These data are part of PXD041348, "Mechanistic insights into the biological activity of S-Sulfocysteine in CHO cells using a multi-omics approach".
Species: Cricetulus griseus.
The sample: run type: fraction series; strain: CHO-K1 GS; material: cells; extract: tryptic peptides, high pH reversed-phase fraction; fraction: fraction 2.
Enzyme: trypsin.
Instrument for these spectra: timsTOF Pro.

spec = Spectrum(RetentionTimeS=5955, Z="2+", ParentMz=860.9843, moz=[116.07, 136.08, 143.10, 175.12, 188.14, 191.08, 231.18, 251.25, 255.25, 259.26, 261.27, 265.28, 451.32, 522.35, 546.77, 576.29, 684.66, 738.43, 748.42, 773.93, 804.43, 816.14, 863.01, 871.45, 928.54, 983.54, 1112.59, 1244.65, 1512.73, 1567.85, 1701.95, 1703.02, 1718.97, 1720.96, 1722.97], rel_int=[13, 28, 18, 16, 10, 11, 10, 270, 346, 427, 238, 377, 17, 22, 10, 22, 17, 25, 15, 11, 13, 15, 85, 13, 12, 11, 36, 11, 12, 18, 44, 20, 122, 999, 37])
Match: (+304.21)-SSDYLLESAK(+304.21) (0.60); or anything else (0.40)
Precursor neutral mass: 1719.954 Da
Matched peaks: {"y1": 451.32, "y2": 522.35, "y4": 738.43, "b6": 983.54, "b7": 1112.59, "b3-H2O": 576.29, "imm Y": 136.08}